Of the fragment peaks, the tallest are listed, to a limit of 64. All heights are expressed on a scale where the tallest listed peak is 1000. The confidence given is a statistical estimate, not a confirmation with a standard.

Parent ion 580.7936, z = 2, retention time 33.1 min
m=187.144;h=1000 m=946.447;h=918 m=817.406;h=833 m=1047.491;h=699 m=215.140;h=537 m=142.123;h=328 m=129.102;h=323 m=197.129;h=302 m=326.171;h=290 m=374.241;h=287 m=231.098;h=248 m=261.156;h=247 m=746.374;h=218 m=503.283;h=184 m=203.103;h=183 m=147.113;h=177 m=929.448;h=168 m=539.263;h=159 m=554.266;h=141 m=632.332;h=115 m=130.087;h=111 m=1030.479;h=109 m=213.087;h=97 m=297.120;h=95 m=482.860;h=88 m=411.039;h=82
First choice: ITEANEELNK - 0.99
Molecular formula: C48H81N13O20
Monoisotopic mass: 1159.5721 Da
Explained intensity: 87%
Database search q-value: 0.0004
Measured neutral mass: 1159.573 Da
Residues the ladder does not order: none
Ion assignments: 129.102 is y1-H2O, 130.087 is y1-NH3, 147.113 is y1, 187.144 is a2, 197.129 is b2-H2O, 203.103 is int(TE-CO), 213.087 is int(TE-H2O), 215.140 is b2, 231.098 is int(TE), 261.156 is y2, 326.171 is b3-H2O, 374.241 is y3, 503.283 is y4, 632.332 is y5, 746.374 is y6, 817.406 is y7, 946.447 is y8, 1030.479 is y9-NH3, 1047.491 is y9

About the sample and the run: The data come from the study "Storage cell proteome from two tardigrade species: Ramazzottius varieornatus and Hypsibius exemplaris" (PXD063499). Species in the dataset: Ramazzottius varieornatus and Hypsibius exemplaris. Recorded for this sample: material: storage cells; treatment: starved 48 h. Cleaved with trypsin. Recorded with HCD fragmentation (instrument: Orbitrap Exploris 480).